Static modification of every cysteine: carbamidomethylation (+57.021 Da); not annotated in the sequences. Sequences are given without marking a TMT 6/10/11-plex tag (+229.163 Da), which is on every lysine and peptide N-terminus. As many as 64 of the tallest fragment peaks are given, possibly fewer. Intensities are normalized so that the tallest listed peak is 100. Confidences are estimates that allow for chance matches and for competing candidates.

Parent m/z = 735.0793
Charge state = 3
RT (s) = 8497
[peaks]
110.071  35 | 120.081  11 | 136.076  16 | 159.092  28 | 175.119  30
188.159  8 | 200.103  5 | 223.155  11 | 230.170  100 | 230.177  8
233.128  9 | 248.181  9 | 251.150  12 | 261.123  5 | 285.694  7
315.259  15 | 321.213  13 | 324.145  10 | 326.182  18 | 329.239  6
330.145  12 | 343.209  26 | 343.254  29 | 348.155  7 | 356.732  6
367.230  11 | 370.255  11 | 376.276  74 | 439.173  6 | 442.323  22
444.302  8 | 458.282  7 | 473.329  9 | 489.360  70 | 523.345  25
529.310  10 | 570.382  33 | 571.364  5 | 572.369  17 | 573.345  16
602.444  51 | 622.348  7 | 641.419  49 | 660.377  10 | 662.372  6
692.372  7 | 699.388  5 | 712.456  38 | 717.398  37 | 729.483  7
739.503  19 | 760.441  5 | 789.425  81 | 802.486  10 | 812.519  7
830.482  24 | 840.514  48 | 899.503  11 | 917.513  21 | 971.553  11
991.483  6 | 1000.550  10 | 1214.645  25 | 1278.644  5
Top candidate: LTESGLSM(+15.99)VDWHLIK (confidence 99%)
Molecular formula: C94[13C]8H165N21[15N]2O28S; Monoisotopic mass: 2202.2124 Da; Error: +1.7 ppm; Intensity explained: 49%; Bonds covered: 12 of 14; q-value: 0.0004; Precursor neutral mass: 2202.216 Da; Order not shown by the fragments: M8-D10
Marked peaks: 376.276 [y_1], 489.360 [y_2], 602.444 [y_3], 739.503 [y_4], 370.255 [y_4++], 343.254 [b_1], 444.302 [b_2], 573.345 [b_3], 660.377 [b_4], 717.398 [b_5], 830.482 [b_6], 917.513 [b_7], 1278.644 [b_10], 699.388 [b_5-H2O], 899.503 [b_7-H2O], 1000.550 [b_8-CH4SO], 1214.645 [b_10-CH4SO], 315.259 [a_1], 802.486 [a_6], 439.173 [int(DWH)], 110.071 [imm(H)], 159.092 [imm(W)], 230.170 [intact tag]

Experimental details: Source species: Sus scrofa domesticus. Sample conditions: material: lung tissue; tmt mix: control and hydrogen sulfide inhalation lung samples; fraction: fraction 4. Proteolysis: trypsin. Note that the data were acquired on Orbitrap Fusion Lumos with HCD fragmentation.